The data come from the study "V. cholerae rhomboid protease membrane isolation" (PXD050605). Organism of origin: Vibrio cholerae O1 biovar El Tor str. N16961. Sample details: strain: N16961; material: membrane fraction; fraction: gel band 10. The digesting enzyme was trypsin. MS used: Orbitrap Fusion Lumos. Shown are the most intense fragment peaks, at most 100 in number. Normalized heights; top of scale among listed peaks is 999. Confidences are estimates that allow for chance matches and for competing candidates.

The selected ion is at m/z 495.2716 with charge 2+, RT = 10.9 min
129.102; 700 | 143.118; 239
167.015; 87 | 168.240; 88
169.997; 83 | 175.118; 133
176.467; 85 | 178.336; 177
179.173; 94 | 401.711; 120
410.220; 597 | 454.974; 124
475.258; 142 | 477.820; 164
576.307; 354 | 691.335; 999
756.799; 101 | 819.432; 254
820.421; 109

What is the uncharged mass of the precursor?
988.529 Da. Working: subtract the proton mass 1.00728 from the m/z, then multiply by 2.

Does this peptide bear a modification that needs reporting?
No, none to report.

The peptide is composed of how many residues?
9 residues.

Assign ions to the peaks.
143.118  a2
175.118  y1
401.711  y7-NH3++
410.220  y7++
475.258  y4
576.307  y5
691.335  y6
819.432  y7

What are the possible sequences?
GLKDTTAQR
ID confidence: 99%

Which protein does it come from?
Pyruvate dehydrogenase E1 component (VC_2414, Q9KPF4), residues 214 to 222.